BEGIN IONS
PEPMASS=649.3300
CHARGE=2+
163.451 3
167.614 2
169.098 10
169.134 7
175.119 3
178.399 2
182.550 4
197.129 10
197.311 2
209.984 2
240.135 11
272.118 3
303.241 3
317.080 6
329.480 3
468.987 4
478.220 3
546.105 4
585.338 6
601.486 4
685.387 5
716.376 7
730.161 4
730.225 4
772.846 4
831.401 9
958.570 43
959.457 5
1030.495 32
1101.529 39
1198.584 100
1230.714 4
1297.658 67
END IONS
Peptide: VPAAGADQASAPSR
Conf.: confident
Mods: none
Formula: C53H88N18O20
Error: +2.5 ppm
Cleavages seen: 7 of 13
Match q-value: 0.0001
Protein: RAB34, member RAS oncogene family (Rab34, A0A140LIX7)
Organism: Mus musculus
Explained peaks: 1198.584 y13, 1297.658 precursor, 1101.529 y12, 1030.495 y11, 240.135 internal PAA, 197.129 b2, 169.098 internal PA, 831.401 y8, 169.134 a2, 716.376 y7, 959.457 y10, 175.119 y1

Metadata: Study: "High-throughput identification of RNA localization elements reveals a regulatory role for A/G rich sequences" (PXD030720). Species: Mus musculus. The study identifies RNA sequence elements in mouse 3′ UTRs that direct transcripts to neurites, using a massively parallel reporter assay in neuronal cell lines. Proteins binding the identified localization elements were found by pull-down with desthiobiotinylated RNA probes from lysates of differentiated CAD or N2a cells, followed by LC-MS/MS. The sample: material: RNA pull-down eluate from differentiated neuronal cell lysate; extract: desthiobiotinylated RNA affinity purification. Enzymatic digestion was performed using trypsin. The instrument was Q Exactive HF. Fragment m/z values are singly charged equivalents where a charge could be assigned, and as recorded otherwise.